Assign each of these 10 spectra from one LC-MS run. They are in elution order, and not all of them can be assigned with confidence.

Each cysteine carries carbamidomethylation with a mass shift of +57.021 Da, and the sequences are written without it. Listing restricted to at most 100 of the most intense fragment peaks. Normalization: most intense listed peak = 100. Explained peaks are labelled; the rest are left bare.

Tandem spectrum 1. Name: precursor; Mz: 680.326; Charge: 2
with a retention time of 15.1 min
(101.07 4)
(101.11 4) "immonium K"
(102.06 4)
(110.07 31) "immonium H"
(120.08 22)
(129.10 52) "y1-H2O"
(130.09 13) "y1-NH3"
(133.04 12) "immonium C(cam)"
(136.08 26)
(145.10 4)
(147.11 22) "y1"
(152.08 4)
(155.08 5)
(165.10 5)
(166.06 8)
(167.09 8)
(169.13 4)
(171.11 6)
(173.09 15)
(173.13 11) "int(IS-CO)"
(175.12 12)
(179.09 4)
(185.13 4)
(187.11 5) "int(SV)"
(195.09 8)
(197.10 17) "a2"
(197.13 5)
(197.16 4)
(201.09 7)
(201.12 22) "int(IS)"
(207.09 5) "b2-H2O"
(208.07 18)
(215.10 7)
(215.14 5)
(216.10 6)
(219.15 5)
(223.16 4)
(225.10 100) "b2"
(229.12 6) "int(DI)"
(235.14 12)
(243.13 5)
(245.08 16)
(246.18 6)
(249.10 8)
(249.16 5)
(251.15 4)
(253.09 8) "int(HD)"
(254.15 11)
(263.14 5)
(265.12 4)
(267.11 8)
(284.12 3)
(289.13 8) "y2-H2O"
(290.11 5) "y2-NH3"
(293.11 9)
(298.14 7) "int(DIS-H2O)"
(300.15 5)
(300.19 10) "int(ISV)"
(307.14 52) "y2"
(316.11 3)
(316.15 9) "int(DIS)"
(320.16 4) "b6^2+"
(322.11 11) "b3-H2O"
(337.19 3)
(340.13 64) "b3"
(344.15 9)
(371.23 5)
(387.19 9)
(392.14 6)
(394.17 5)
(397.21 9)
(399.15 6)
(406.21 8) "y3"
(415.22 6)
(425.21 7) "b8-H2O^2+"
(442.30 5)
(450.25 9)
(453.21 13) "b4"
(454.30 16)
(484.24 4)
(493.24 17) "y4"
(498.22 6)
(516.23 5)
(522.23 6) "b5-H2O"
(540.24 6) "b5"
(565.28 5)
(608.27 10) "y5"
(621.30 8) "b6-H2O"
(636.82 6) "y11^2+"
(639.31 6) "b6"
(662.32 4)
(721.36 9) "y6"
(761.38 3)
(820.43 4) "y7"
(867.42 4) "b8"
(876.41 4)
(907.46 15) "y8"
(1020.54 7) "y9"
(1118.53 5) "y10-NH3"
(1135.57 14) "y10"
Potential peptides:
#1 SHDISVIDSVCK, 90%
Calculated mass: 1358.6500 Da

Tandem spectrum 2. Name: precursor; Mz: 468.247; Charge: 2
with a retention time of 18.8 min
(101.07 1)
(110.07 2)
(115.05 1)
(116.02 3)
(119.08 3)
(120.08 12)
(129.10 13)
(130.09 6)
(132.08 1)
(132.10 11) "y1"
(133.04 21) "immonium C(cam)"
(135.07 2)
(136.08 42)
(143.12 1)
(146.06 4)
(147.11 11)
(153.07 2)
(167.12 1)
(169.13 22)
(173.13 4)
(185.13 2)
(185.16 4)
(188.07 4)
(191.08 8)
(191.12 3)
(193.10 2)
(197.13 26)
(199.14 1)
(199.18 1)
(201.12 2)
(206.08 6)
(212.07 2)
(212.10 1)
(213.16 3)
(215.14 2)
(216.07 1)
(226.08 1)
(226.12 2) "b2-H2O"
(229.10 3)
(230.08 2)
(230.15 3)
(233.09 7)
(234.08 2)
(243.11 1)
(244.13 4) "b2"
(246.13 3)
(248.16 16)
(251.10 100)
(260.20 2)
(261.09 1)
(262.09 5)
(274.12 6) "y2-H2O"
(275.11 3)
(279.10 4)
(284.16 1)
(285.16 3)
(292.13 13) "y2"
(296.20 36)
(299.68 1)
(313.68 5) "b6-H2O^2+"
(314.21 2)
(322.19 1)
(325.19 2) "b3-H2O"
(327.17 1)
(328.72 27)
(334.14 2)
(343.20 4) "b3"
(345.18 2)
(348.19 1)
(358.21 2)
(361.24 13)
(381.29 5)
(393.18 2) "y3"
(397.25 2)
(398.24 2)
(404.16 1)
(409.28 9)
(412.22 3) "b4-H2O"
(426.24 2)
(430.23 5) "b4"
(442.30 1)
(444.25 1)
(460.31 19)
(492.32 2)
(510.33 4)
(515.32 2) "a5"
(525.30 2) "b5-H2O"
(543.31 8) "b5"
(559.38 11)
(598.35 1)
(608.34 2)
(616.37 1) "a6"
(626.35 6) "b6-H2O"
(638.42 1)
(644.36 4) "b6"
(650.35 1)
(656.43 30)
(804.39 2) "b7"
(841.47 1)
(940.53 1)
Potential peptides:
#1 KDVSLTCL, 85%
Calculated mass: 934.4794 Da

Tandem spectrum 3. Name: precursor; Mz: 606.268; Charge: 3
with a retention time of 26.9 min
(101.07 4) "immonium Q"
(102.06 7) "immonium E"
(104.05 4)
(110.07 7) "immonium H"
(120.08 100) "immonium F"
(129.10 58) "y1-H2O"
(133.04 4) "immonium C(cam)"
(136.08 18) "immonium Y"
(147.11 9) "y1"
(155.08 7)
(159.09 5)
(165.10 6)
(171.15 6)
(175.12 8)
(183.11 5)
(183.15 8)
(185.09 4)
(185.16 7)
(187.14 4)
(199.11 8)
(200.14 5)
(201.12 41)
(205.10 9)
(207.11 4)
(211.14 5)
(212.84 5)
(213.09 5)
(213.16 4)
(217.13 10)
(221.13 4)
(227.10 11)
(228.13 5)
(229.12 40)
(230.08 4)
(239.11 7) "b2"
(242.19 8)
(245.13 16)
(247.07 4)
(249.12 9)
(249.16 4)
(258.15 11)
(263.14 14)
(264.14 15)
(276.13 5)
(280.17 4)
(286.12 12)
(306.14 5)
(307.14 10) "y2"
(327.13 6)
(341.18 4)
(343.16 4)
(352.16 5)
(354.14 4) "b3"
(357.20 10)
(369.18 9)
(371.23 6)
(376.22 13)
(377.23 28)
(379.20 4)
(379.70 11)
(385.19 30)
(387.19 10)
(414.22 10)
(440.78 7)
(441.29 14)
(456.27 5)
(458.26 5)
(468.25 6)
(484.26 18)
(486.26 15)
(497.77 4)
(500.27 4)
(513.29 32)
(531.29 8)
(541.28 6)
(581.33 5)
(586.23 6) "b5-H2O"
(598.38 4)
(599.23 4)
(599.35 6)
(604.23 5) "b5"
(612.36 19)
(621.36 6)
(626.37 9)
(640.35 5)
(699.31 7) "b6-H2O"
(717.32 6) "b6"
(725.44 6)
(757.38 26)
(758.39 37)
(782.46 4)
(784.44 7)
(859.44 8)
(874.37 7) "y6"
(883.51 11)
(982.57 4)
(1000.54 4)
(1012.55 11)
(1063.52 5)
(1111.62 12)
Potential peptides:
#1 THDYSLPEFQEYCK, 60%

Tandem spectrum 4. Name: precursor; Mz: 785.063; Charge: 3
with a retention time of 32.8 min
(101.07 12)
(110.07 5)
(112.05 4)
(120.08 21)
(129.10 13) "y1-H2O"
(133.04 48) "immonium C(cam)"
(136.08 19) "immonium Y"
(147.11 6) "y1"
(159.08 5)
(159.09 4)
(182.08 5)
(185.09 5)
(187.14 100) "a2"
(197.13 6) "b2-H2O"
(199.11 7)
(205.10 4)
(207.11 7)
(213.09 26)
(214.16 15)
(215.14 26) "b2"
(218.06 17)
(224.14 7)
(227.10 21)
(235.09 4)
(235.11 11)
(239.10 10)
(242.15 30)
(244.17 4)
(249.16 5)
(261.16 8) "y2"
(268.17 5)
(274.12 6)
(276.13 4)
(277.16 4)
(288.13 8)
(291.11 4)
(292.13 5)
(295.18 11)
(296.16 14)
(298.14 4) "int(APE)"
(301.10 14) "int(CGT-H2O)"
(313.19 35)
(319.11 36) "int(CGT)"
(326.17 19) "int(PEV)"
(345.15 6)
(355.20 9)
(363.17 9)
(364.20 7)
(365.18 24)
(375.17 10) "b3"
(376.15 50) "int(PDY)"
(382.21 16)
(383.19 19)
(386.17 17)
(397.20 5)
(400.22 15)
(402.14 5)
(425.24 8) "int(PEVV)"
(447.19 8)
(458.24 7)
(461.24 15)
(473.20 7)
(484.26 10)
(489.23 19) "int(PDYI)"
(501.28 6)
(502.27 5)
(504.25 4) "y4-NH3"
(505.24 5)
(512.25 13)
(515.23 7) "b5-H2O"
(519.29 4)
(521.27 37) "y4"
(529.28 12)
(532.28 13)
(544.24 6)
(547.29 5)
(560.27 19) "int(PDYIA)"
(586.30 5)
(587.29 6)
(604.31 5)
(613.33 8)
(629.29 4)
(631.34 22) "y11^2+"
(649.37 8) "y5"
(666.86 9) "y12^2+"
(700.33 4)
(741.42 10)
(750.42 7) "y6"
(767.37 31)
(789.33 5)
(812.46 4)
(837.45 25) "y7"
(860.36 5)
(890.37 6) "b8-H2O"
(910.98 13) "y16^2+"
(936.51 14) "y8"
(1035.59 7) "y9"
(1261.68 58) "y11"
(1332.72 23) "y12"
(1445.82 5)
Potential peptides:
#1 TLCGTPDYIAPEVVSTKPYNK, 99%
Calculated mass: 2352.1671 Da

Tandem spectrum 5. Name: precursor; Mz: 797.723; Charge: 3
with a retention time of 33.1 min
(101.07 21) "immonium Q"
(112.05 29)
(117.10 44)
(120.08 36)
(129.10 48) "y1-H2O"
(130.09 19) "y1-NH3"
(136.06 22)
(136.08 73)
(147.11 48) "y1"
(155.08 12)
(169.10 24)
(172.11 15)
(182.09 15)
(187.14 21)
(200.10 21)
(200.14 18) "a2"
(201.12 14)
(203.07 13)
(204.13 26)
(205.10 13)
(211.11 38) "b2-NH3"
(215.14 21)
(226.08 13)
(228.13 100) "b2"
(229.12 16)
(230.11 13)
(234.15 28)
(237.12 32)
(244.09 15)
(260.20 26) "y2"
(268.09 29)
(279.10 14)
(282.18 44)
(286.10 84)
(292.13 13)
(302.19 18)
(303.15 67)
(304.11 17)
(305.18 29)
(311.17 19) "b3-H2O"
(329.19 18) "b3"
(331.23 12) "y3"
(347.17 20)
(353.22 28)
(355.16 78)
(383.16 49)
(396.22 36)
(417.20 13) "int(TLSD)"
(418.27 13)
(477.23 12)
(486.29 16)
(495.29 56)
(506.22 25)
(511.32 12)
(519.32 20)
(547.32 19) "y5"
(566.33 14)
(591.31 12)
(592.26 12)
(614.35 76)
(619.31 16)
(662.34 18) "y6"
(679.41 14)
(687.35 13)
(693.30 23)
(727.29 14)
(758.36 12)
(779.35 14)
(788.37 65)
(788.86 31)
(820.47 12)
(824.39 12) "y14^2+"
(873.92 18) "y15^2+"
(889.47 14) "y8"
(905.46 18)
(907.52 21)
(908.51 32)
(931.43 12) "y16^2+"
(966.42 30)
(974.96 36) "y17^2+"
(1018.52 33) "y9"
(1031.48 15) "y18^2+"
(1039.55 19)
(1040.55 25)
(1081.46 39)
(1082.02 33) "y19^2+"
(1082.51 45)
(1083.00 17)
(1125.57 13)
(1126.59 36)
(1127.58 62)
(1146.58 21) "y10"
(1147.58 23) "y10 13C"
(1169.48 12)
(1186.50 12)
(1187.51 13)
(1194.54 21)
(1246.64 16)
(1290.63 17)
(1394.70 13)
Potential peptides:
#1 VQTLSDVENEEKENIDSEALK via the M+1 peak, 99%
Calculated mass: 2389.1496 Da

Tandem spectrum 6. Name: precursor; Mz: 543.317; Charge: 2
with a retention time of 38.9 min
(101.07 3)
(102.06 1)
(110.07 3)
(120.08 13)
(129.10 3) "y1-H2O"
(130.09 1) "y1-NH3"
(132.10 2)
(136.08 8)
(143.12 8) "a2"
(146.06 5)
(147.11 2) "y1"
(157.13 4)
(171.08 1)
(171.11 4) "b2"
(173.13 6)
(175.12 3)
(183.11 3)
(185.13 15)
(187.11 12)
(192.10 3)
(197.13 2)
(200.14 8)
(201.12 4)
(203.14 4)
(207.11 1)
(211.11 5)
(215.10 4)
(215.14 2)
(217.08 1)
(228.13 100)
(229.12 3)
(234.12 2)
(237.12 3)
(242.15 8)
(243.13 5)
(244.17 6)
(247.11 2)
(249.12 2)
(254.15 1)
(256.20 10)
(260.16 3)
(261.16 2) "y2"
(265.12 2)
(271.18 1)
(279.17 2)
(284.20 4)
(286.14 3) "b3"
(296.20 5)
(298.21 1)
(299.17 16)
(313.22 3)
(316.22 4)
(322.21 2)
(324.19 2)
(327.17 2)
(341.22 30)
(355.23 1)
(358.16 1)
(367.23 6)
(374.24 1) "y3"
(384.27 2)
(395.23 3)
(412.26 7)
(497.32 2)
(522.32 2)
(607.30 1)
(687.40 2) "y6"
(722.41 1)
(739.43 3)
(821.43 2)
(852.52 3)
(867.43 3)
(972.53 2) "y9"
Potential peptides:
#1 IGDIVDVLNK, 80%

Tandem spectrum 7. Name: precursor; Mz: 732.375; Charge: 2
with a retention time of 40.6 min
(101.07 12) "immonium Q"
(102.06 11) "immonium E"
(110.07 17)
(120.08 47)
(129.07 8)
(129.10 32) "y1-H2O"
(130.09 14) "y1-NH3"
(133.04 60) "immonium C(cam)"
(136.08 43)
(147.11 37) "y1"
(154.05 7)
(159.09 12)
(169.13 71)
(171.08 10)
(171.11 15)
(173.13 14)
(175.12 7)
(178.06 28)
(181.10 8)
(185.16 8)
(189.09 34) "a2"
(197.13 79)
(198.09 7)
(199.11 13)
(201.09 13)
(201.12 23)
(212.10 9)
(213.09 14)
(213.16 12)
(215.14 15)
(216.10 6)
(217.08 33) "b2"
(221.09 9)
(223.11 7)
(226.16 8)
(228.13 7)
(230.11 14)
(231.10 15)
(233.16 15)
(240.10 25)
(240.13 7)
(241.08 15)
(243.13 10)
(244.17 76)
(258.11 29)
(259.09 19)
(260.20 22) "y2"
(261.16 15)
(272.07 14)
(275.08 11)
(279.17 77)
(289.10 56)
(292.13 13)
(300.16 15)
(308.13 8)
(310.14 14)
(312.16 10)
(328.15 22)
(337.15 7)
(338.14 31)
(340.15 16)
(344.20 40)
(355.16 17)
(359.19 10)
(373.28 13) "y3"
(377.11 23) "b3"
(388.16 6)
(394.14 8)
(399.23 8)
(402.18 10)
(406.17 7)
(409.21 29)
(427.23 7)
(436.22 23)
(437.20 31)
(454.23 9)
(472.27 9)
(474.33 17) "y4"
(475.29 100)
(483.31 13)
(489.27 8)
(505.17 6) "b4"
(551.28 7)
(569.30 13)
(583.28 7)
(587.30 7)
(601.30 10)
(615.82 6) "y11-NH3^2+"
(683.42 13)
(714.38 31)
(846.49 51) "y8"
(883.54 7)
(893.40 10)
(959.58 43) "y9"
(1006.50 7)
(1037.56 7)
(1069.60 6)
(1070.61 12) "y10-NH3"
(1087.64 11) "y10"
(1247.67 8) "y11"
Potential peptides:
#1 SECQLDGSLTLLK, 99%
Calculated mass: 1462.7337 Da

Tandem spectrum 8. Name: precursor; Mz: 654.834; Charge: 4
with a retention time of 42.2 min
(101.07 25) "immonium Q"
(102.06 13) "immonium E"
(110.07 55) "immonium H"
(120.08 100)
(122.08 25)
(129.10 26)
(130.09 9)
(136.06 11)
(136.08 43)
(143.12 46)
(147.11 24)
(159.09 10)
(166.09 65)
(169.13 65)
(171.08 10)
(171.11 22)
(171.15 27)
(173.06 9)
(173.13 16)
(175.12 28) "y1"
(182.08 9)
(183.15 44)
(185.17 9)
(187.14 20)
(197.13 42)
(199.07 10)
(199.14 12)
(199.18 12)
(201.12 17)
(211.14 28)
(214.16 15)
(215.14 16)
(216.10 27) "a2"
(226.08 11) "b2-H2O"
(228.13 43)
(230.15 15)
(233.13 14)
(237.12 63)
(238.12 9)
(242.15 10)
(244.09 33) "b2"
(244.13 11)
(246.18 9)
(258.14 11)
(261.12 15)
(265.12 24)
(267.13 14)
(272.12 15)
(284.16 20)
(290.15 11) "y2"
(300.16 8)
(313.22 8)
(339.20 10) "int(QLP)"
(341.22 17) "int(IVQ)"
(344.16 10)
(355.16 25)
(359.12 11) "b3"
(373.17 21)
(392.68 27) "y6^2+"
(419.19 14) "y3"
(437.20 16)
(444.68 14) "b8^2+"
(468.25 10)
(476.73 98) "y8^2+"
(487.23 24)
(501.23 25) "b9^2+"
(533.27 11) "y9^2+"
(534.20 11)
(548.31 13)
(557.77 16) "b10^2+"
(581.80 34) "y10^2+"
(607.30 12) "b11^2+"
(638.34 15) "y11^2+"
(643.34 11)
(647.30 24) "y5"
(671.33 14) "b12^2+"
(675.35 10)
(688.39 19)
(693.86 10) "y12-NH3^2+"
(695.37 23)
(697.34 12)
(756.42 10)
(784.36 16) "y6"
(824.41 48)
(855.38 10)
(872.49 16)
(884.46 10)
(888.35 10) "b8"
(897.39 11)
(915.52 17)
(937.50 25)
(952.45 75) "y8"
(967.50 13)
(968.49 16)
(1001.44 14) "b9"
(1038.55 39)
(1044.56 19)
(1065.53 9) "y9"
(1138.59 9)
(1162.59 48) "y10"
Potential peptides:
#1 NEDPHTHGIIVQLPLPAHLDEDR, 99%
Calculated mass: 2615.3092 Da

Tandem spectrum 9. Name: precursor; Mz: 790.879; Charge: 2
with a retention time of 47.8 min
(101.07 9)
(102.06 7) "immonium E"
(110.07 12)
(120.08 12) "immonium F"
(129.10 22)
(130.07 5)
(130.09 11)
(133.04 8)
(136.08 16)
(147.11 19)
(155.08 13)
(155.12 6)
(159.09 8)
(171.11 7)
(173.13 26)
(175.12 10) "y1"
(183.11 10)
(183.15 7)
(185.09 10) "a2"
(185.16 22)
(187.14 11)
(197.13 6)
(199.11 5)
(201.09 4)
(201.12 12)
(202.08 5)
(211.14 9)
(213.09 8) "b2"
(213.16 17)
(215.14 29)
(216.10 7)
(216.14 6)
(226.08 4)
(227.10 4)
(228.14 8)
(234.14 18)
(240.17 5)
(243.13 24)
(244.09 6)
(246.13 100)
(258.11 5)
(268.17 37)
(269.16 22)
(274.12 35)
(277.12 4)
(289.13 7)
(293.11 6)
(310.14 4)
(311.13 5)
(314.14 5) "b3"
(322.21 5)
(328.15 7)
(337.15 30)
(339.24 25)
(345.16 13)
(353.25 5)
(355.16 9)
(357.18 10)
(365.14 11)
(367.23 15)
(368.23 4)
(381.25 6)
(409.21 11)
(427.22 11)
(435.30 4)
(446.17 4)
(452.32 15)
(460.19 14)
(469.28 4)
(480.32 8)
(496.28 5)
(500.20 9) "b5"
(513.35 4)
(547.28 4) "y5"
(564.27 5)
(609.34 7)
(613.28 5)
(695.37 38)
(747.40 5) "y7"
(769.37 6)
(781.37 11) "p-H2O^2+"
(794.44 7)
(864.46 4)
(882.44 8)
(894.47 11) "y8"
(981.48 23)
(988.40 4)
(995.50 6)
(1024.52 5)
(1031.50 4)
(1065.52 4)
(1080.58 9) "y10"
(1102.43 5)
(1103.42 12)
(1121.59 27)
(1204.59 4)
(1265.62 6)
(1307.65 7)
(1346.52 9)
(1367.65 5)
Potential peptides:
#1 DPTGEVSFSIGESVR via the M+1 peak, 80%

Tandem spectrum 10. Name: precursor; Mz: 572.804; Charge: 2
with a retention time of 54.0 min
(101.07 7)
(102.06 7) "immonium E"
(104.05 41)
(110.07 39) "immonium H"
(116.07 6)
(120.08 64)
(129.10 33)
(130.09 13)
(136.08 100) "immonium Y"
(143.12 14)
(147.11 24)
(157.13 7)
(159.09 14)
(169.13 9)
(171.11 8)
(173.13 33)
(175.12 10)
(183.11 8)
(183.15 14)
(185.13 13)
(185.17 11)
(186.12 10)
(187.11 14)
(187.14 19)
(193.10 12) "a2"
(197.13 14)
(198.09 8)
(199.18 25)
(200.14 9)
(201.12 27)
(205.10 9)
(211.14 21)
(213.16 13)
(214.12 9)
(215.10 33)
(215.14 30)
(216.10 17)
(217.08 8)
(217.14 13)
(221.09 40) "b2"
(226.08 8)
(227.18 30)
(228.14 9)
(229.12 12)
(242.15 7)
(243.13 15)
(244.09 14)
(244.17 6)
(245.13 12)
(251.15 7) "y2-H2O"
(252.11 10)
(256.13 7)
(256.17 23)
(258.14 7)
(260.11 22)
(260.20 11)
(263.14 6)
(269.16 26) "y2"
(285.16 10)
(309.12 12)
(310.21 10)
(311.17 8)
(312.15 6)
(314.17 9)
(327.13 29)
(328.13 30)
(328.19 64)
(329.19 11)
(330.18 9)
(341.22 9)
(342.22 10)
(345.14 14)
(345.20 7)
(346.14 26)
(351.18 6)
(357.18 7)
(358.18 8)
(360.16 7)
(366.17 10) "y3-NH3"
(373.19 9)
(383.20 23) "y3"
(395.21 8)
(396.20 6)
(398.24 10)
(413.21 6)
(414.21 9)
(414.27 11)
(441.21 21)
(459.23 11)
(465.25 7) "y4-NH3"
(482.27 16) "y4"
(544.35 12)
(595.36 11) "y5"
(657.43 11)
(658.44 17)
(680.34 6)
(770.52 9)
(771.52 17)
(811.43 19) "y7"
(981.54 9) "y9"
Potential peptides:
#1 YGLSEIVNHL, 98%
Calculated mass: 1143.5924 Da

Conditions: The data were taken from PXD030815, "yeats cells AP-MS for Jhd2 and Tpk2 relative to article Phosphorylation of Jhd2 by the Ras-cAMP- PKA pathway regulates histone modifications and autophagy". Species of origin: Saccharomyces cerevisiae. Experimental condition: material: affinity-purified protein complexes from cell lysate; medium: YPD rich medium; time: grown to OD600 1.0; extract: anti-FLAG or IgG bead affinity purification, on-bead trypsin digest. Cleaved with trypsin. These are HCD spectra acquired on Q Exactive HF.